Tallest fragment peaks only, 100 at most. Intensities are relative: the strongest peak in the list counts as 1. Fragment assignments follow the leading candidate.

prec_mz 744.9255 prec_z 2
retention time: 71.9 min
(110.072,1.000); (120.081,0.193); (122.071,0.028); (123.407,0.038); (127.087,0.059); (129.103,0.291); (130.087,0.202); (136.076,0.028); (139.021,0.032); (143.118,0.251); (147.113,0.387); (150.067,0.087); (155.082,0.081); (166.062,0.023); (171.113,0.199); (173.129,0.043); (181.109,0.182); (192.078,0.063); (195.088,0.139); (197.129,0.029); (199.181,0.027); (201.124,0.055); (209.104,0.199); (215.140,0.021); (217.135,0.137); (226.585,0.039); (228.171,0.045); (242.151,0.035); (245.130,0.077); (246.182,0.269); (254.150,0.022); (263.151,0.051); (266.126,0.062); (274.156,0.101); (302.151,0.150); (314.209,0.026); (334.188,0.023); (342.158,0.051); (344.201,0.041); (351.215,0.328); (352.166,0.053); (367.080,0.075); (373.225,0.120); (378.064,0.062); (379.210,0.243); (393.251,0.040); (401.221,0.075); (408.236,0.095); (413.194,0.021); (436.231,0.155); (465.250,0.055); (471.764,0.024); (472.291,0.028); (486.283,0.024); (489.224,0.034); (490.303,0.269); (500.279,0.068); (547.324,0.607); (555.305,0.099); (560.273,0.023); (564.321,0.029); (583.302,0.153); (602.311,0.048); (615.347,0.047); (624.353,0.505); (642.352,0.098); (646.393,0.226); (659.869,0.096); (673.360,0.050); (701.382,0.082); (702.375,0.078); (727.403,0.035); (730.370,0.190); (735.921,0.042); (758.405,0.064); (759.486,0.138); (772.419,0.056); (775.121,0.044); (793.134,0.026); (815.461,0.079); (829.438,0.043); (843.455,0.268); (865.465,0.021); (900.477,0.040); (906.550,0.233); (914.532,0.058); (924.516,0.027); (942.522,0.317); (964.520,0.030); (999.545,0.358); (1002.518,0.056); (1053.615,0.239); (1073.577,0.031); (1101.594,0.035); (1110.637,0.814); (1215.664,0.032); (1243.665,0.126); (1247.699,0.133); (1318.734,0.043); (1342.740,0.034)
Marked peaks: 147.11 y1 +K, 246.18 y2 +V, 393.25 y3 +F, 490.30 y4 +P, 547.32 y5 +G, 646.39 y6 +V, 759.49 y7 +L, 906.55 y8 +F, 1053.62 y9 +F, 1110.64 y10 +G, 1247.70 y11 +H, 624.35 y11(2+), 1318.73 y12 +A, 659.87 y12(2+), 171.11 b2 +GL, 242.15 b3 +A, 379.21 b4 +H, 436.23 b5 +G, 583.30 b6 +F, 730.37 b7 +F, 843.46 b8 +L, 942.52 b9 +V, 471.76 b9(2+), 999.55 b10 +G, 500.28 b10(2+), 1243.67 b12 +PF, 1342.74 b13 +V, 129.10 y1-H2O, 130.09 y1-NH3, 228.17 y2-H2O, 472.29 y4-H2O, 924.52 b9-H2O, 143.12 a2, 351.22 a4, 408.24 a5, 555.31 a6, 702.38 a7, 815.46 a8, 914.53 a9, 1215.66 a12, 735.92 precursor-H2O(2+), 127.09 internal GP-CO, 155.08 internal GP, 181.11 internal AH-CO, 195.09 internal HG, 209.10 internal AH, 217.14 internal PF-CO, 245.13 internal PF, 254.15 internal VGP, 266.13 internal AHG, 302.15 internal GPF, 342.16 internal HGF, 344.20 internal PFV, 352.17 internal GFF, 401.22 internal VGPF, 413.19 internal AHGF, 465.25 internal GFFL, 489.22 internal HGFF, 110.07 imm(H), 120.08 imm(F)
Rank 1: GLAHGFFLVGPFVK
Posterior probability: 0.99
Formula: C75H109N17O15 | Calculated mass: 1487.8289 Da | Precursor error: +5.1 ppm | Bonds covered: 12 of 13 | From protein: Photosystem I reaction center subunit XI, chloroplastic (PSAL, Q9SUI4) | Residues: 108-121 | Organism: Arabidopsis thaliana | Neutral mass: 1487.836 Da

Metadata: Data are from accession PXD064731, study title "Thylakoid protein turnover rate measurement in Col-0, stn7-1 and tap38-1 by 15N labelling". The biological material was derived from Arabidopsis thaliana. Recorded for this sample: strain: Col-0; genotype: wild type; treatment: 15N metabolic labelling. Proteins were digested with trypsin. The instrument in this experiment was Orbitrap Exploris 240; ions were fragmented by HCD.